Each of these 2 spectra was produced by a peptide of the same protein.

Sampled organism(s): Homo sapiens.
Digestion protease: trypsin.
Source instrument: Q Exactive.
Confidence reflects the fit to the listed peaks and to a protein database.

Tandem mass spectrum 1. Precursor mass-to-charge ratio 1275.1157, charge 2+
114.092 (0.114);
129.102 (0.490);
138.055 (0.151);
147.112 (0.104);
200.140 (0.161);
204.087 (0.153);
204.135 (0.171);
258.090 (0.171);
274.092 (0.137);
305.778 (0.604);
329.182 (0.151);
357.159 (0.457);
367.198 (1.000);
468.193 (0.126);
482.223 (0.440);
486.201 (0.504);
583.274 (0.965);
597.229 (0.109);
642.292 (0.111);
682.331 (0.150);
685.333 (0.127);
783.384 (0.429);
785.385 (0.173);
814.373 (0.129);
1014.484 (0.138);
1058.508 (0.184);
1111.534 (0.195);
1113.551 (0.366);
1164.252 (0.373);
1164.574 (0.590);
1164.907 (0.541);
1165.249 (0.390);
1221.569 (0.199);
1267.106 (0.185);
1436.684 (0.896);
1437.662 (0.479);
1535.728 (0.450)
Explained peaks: y1 +K = 147.11, y2 +G = 204.14, y3 +Y = 367.20, y4 +D = 482.22, y5 +T = 583.27, y6 +V = 682.33, y7 +T = 783.38, y9 +FQ = 1058.51, y10 +Y = 1221.57, y12 +SQ = 1436.68, y13 +V = 1535.73, b2 +AK = 200.14, b3 +E = 329.18, b6 +PC(cam)V = 685.33, b7 +E = 814.37, b9 +SL = 1014.48, b10 +V = 1113.55, y1-H2O = 129.10, PC(cam) internal = 258.09, PC(cam)V internal = 357.16, EPC(cam)V internal = 486.20
Ranking:
* AKEPC(cam)VESLVSQYFQTVTDYGK	high, 99%

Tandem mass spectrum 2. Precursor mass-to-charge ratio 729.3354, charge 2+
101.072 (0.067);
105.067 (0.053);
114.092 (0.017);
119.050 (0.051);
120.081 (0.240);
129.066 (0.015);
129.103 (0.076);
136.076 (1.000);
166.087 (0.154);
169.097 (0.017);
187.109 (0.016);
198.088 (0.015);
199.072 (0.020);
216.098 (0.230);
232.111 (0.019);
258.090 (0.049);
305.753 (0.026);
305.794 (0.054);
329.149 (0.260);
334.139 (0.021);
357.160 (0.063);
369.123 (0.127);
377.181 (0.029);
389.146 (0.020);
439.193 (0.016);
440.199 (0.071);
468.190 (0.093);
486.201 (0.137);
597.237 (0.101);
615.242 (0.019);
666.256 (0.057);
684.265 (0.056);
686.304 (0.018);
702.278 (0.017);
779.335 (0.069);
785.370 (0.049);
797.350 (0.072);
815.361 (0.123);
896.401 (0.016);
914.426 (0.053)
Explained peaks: y1 +F = 166.09, y2 +Y = 329.15, b4 = 486.20, b5 +E = 615.24, b6 +S = 702.28, b7 +L = 815.36, b8 +V = 914.43, b3-H2O = 369.12, b4-H2O = 468.19, b5-H2O = 597.24, b6-H2O = 684.27, b7-H2O = 797.35, VS-H2O internal = 169.10, VS internal = 187.11, SQ-H2O internal = 198.09, SQ internal = 216.10, PC(cam) internal = 258.09, PC(cam)V internal = 357.16, C(cam)VE internal = 389.15, immonium Q = 101.07, immonium F = 120.08, immonium Y = 136.08
Ranking:
* EPC(cam)VESLVSQYF	high, 99%

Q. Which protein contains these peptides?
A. Apolipoprotein A-II (APOA2, P02652).

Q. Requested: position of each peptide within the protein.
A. AKEPCVESLVSQYFQTVTDYGK (25-46), EPCVESLVSQYF (27-38).

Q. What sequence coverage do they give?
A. 22 of 100 residues covered (22%).